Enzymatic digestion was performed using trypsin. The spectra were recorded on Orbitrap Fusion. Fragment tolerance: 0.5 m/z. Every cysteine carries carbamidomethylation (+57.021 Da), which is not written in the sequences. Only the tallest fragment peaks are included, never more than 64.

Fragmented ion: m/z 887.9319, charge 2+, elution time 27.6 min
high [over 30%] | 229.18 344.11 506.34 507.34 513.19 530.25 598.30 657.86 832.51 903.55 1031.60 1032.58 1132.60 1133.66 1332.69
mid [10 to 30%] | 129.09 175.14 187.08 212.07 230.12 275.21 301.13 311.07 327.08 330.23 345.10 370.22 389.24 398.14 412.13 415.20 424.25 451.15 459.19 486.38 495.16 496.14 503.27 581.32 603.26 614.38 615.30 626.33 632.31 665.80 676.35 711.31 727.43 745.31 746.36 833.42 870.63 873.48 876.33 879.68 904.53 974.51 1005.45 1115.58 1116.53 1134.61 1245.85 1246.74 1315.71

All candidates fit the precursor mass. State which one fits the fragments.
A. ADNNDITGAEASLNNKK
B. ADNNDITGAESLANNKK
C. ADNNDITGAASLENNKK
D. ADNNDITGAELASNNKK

C
The matched b and y ions number 12 for A, 12 for B, 15 for C and 12 for D.

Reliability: 99%
Peak annotations: 129.09 [y1-H2O+], 187.08 [b2+], 275.21 [y2+], 301.13 [b3+], 389.24 [y3+], 398.14 [b4-NH3+], 415.20 [b4+], 486.38 [y4-NH3+], 503.27 [y4+], 513.19 [b5-NH3+], 530.25 [b5+], 614.38 [y5-H2O+ or y12-H2O++], 615.30 [a6+], 626.33 [b6-NH3+], 632.31 [y5+], 727.43 [b7-NH3+ or y6-H2O+], 832.51 [y7+], 833.42 [y7+ iso1], 903.55 [y8+], 904.53 [y8+ iso1], 974.51 [y9+], 1031.60 [y10+], 1032.58 [y10+ iso1], 1115.58 [y11-NH3+ or a12+], 1132.60 [y11+], 1133.66 [y11+ iso1], 1245.85 [y12+]